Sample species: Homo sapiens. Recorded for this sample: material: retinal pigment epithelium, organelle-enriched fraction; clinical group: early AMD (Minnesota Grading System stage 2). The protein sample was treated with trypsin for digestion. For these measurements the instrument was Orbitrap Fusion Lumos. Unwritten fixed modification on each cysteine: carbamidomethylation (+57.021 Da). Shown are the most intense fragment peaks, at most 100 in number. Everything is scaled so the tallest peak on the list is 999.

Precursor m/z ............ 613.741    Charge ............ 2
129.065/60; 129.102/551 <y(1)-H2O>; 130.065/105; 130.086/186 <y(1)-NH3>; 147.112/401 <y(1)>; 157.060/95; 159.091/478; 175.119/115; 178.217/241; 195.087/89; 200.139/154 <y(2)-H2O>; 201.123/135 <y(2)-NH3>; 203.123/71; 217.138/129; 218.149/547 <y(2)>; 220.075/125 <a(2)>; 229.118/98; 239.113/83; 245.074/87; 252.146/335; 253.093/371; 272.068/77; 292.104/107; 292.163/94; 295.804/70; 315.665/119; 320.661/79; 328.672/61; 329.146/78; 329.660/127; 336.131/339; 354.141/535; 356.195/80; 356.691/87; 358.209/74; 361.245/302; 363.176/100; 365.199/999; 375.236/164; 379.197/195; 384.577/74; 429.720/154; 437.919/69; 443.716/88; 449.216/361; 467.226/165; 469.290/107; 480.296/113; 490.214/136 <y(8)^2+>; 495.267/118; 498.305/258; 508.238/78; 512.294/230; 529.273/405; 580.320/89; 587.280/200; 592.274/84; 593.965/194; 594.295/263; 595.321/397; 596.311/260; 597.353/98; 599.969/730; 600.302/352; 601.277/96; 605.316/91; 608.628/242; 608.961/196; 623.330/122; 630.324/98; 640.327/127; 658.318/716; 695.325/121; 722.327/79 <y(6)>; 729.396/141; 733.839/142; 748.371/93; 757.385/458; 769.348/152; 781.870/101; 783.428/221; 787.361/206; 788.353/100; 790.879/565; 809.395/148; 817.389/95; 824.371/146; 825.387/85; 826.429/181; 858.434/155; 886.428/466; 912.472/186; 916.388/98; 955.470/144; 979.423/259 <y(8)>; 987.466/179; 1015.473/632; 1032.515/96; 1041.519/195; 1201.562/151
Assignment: CSPCCACLAK
Chance of being right: 90%
PTMs: only the fixed ones; Explained intensity: 13%; Bonds covered: 4 of 9; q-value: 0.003; Observed mass: 1225.467 Da